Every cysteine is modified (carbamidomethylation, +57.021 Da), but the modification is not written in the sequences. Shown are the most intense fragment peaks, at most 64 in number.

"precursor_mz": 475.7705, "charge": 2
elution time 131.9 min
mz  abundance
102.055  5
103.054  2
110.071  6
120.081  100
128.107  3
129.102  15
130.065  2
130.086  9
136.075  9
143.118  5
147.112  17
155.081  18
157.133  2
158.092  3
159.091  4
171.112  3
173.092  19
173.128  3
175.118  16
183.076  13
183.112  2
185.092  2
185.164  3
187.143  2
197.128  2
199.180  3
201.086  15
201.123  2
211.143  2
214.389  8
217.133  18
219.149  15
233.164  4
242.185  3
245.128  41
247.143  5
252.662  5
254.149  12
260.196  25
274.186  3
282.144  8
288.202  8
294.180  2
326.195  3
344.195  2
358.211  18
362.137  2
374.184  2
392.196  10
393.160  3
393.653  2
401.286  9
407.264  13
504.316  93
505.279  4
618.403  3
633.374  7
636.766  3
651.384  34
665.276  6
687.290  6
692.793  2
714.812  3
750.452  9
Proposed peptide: EAVFPFIK, probability 99%
Elemental formula: C48H71N9O11; Theoretical neutral mass: 949.5273 Da; Matched intensity: 75%; Bond coverage: 6 of 7; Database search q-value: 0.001
Peak assignments:
102.055,a1
120.081,F immonium
129.102,y1-H2O
130.086,y1-NH3
143.118,internal AV-CO
147.112,y1
171.112,internal AV
173.092,a2
183.076,b2-H2O
201.086,b2
217.133,internal FP-CO
219.149,internal VF-CO
242.185,y2-H2O
245.128,internal FP
247.143,internal VF
252.662,y4^2+
260.196,y2
282.144,b3-H2O
326.195,y5^2+
344.195,internal VFP
358.211,internal PFI
392.196,internal FPF
407.264,y3
504.316,y4
505.279,internal FPFI
651.384,y5
750.452,y6

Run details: Experimental condition: organism: microbial mat metagenome (Epsilon- and Gammaproteobacteria); material: filamentous microbial biofilm; setting: shallow-water marine gas vent, about 3 m depth; extract: total protein, Laemmli buffer and urea, in-gel trypsin digest; method: label-free nanoLC-MS/MS, C18, Q Exactive HF, data-dependent acquisition. Protease: trypsin.